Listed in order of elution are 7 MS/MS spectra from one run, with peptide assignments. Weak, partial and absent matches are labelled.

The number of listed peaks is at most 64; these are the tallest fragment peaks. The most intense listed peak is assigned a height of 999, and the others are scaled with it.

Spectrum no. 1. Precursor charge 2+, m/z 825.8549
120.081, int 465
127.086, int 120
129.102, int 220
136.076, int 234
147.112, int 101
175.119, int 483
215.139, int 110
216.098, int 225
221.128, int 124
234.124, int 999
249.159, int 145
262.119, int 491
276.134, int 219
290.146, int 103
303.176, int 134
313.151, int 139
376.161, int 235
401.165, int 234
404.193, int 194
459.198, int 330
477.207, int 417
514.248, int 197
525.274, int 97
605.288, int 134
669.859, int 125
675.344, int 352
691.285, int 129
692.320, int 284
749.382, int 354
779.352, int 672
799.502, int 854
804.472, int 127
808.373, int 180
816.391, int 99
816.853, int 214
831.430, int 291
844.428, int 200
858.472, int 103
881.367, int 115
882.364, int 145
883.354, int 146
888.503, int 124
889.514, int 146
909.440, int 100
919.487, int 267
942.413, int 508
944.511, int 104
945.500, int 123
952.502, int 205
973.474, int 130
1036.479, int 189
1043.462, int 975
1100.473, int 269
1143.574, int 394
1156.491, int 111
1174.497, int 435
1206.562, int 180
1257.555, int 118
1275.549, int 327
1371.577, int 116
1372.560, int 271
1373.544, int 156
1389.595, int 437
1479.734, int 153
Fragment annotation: y1 (175.119) | y2 (290.146) | y5 (605.288) | y6 (692.320) | y7 (779.352) | y8 (942.413) | y9 (1043.462) | y10 (1174.497) | y11 (1275.549) | y12 (1389.595) | b2 (262.119) | b3 (376.161) | b4 (477.207) | y10-18 (1156.491) | y12-18 (1371.577) | y12-17 (1372.560) | b4-18 (459.198) | b6-18 (691.285) | a2 (234.124) | precursor-18(2+) (816.853) | internal NT (216.098) | immonium F (120.081) | immonium Y (136.076)
Proposed peptide: (cam)-GFNTMTYSSSEVDR
Conf.: fair
Next best: nothing close

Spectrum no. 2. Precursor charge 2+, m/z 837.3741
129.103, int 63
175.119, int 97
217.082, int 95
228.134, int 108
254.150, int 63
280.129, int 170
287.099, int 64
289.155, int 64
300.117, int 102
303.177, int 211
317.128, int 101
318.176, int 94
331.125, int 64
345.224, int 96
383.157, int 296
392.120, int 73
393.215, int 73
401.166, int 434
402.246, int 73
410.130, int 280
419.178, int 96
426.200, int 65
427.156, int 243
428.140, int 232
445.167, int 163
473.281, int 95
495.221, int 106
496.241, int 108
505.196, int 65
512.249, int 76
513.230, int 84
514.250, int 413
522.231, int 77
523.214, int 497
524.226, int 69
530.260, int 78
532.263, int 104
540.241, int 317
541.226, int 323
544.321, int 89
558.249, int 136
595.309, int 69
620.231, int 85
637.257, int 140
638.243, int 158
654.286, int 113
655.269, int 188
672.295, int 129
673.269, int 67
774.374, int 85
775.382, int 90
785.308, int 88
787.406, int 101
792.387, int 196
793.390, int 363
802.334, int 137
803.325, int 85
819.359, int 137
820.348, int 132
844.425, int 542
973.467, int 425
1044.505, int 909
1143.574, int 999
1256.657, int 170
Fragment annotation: no assignments
Proposed peptide: not identified

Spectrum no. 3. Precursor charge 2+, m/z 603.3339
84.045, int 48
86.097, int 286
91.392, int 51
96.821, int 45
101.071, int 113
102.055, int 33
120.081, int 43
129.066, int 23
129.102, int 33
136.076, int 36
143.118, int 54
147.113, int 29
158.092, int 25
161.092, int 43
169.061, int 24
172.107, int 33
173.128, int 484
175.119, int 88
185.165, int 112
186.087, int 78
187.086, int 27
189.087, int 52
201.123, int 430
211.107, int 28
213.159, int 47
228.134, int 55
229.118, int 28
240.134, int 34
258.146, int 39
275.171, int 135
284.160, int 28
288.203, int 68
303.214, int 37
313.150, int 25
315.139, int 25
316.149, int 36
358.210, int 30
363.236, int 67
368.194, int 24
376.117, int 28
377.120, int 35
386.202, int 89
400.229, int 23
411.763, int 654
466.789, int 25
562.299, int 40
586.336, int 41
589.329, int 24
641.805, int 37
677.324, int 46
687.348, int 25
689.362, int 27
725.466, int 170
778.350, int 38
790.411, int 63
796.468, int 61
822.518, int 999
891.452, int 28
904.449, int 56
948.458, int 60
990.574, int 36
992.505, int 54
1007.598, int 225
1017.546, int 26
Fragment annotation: y1 (147.113) | y3 (275.171) | y6 (689.362) | y7 (790.411) | y8 (891.452) | y9 (992.505) | b2 (213.159) | y1-18 (129.102) | y2-17 (201.123) | y3-17 (258.146) | a2 (185.165) | immonium L/I (86.097)
Proposed peptide: VLTTTWIDGAK picked at isotope +1
Conf.: firm
Next best: nothing close

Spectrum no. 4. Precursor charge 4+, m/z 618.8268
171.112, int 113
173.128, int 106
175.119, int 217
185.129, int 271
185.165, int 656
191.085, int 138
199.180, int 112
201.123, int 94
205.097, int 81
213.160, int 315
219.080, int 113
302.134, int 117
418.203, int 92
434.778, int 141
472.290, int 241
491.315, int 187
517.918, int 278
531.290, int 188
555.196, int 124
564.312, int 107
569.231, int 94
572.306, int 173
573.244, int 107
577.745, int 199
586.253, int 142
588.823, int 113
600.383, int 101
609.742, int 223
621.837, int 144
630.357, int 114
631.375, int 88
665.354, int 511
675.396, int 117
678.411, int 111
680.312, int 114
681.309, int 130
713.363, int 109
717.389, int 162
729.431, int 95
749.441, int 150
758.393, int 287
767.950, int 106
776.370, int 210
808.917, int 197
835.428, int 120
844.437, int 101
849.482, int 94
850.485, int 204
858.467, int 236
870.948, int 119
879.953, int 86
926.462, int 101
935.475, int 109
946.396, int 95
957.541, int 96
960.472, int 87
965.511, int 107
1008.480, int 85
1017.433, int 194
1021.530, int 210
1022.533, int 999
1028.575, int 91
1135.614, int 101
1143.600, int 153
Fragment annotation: y1 (175.119) | y4 (472.290) | y5 (600.383) | y6 (729.431) | y7 (858.467) | y8 (957.541) | y9 (1028.575) | y10 (1143.600) | y10(2+) (572.306) | y11(2+) (621.837) | y12(2+) (665.354) | y13(2+) (758.393) | y14(2+) (808.917) | y15(2+) (844.437) | y16(2+) (879.953) | b2 (185.129) | y15-18(2+) (835.428) | y16-18(2+) (870.948) | y17-17(2+) (935.475) | internal AET (302.134)
Proposed peptide: ALAETVQAATWSVDAVEEKPTVR picked at isotope +1
Conf.: firm
Next best: nothing close

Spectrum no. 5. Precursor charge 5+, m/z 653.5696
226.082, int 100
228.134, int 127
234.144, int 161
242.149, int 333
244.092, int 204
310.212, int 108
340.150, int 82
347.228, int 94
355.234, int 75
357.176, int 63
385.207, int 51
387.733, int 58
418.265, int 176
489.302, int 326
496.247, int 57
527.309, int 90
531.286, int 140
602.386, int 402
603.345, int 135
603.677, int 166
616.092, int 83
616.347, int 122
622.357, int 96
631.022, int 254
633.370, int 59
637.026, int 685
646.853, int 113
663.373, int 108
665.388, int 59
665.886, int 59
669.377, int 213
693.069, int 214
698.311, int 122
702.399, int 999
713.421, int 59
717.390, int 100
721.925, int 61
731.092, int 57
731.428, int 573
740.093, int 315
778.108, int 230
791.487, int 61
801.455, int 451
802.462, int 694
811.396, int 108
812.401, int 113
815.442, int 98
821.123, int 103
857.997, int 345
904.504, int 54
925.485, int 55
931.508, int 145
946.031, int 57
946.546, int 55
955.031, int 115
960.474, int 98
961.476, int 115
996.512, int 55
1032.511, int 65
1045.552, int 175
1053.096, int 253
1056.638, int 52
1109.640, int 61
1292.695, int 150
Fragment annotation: y2 (234.144) | y3 (347.228) | y4 (418.265) | y5 (489.302) | y6 (602.386) | y7 (731.428) | y8 (802.462) | y9 (931.508) | y10 (1045.552) | b7 (791.487) | b13(2+) (665.388) | b14(2+) (721.925) | b15(3+) (527.309) | b17(2+) (904.504) | b17(3+) (603.345) | b18(2+) (955.031) | b18(3+) (637.026) | b19(3+) (669.377) | b20(2+) (1053.096) | b20(3+) (702.399) | b21(2+) (1109.640) | b21(3+) (740.093) | b22(3+) (778.108) | b23(3+) (821.123) | y7-18 (713.421) | b7-17(2+) (387.733) | b18-18(2+) (946.031) | internal NE-18 (226.082) | internal LN (228.134) | internal AAV (242.149) | internal NE (244.092) | internal PVL (310.212) | internal AAVI (355.234) | internal LNE (357.176) | internal AELA (385.207) | b17(3+)+i (603.677) | b13(2+)+i (665.886)
Proposed peptide: RPALKPQPEAAAVIHLDTPVLNEAELAAISK picked at isotope +1
Conf.: firm
Next best: nothing close

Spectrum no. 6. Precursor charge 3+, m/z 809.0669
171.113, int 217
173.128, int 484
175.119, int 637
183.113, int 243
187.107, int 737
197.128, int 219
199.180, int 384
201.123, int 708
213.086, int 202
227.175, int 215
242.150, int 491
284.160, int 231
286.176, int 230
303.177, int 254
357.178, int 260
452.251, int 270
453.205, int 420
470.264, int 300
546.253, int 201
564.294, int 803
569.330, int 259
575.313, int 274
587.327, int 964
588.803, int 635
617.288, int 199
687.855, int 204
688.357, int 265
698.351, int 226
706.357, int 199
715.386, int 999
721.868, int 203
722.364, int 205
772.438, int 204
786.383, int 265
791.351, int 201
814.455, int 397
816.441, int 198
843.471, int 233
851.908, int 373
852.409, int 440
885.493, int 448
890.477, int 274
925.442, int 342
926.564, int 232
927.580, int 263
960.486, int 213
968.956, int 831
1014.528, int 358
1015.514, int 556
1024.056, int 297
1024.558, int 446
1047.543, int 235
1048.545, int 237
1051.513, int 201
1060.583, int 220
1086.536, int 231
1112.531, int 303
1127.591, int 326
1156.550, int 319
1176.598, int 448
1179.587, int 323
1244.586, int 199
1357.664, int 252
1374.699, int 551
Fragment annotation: y1 (175.119) | y7 (816.441) | y10 (1127.591) | y10(2+) (564.294) | y13(2+) (721.868) | y14(2+) (786.383) | y15(2+) (851.908) | y16(2+) (925.442) | y17(2+) (968.956) | y20(2+) (1112.531) | b2 (201.123) | b6 (575.313) | b7 (722.364) | b2-18 (183.113) | b4-18 (357.178) | b5-18 (470.264) | a2 (173.128) | y15(2+)+i (852.409)
Proposed peptide: ISSSISFMESIDPVDLDGAERR picked at isotope +1
Conf.: good
Next best: nothing close

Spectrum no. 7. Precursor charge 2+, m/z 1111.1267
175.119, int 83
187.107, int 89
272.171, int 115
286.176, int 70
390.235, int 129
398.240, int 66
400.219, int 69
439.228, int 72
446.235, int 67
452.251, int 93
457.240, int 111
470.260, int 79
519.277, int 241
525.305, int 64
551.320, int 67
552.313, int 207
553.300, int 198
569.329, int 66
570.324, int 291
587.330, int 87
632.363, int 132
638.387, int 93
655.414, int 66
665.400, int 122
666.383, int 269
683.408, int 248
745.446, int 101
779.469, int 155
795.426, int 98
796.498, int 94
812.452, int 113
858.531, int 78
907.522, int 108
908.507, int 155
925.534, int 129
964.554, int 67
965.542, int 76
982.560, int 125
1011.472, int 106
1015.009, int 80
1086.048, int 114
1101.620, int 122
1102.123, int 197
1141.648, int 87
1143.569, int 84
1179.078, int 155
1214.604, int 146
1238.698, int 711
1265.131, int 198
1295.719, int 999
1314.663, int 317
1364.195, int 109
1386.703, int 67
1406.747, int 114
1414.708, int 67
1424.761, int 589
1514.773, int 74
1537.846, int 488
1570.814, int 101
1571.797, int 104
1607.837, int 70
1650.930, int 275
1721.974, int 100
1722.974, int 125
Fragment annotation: y3 (390.235) | y4 (519.277) | y5 (632.363) | y6 (745.446) | y7 (858.531) | y10 (1141.648) | y11 (1238.698) | y12 (1295.719) | y13 (1424.761) | y14 (1537.846) | y15 (1650.930) | y16 (1721.974) | b4 (398.240) | b6 (570.324) | b7 (683.408) | b8 (796.498) | b9 (925.534) | b10 (982.560) | y13-18 (1406.747) | b6-18 (552.313) | b6-17 (553.300) | b7-18 (665.400) | b7-17 (666.383) | b8-17 (779.469) | b9-18 (907.522) | b9-17 (908.507) | b10-18 (964.554) | a7 (655.414) | precursor-18(2+) (1101.620) | precursor-17(2+) (1102.123) | internal TAL (286.176) | internal LNTA (400.219) | y16+i (1722.974)
Proposed peptide: IGLNTALLEGPPGELLIEKDK picked at isotope +1
Conf.: firm
Next best: nothing close

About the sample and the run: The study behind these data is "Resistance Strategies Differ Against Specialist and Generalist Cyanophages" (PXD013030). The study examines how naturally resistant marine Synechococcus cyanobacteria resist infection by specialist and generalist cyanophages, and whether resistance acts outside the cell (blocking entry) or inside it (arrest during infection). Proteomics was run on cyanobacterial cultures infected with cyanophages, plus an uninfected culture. Conditions of this sample: organism: Synechococcus; treatment: uninfected. Peptides were produced with trypsin as the protease. The spectra come from Q Exactive, and fragmentation was by HCD.